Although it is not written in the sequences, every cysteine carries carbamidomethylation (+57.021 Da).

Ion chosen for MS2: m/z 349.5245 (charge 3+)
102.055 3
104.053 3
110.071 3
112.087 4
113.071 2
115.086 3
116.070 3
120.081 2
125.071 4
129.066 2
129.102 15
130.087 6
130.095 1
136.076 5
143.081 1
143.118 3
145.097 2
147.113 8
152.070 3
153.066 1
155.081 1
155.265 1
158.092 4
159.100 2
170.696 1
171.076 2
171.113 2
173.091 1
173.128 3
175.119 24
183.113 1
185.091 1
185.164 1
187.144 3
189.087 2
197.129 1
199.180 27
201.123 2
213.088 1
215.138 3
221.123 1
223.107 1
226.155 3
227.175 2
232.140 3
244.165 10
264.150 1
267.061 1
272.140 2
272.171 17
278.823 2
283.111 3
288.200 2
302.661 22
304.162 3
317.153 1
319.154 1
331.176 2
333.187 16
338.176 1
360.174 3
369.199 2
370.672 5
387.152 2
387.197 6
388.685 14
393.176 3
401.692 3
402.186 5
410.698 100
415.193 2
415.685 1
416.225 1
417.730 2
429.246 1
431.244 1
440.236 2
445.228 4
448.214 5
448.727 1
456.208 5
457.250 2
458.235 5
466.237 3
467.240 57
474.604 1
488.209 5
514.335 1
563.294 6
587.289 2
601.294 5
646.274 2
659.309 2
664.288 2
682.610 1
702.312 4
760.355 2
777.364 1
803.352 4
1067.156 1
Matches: {"IITDRDTGR": 0.99}
Chemical formula: C42H75N15O16 | Calculated monoisotopic mass: 1045.5516 Da | Mass error: +0.0 ppm | Bond coverage: 8 of 8
Peak labels:
175.119: y1
232.140: y2
333.187: y3
448.214: y4
302.661: y5²⁺
360.174: y6²⁺
410.698: y7²⁺
467.240: y8²⁺
227.175: b2
158.092: y1-NH3
587.289: y5-NH3
702.312: y6-NH3
401.692: y7-H2O²⁺
402.186: y7-NH3²⁺
458.235: y8-H2O²⁺
199.180: a2
187.144: internal IT-CO
197.129: internal IT-H2O
215.138: internal IT
488.209: internal TDRD
112.087: immonium R-NH3

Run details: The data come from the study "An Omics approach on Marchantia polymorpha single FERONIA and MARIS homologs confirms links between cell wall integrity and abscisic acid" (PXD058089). Organism(s): Marchantia polymorpha. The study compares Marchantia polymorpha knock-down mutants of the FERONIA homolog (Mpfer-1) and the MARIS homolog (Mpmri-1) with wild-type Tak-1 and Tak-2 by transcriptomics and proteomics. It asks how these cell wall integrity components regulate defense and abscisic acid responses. Experimental condition: run type: fraction series; material: thallus with rhizoids; pooled conditions: Tak-1, Tak-2, Mpfer-1, Mpmri-1; extract: strong cation exchange fractionation; fraction: SCX fraction 7. The enzyme used for digestion was trypsin. The instrument was Q Exactive Plus, and the fragmentation method was HCD.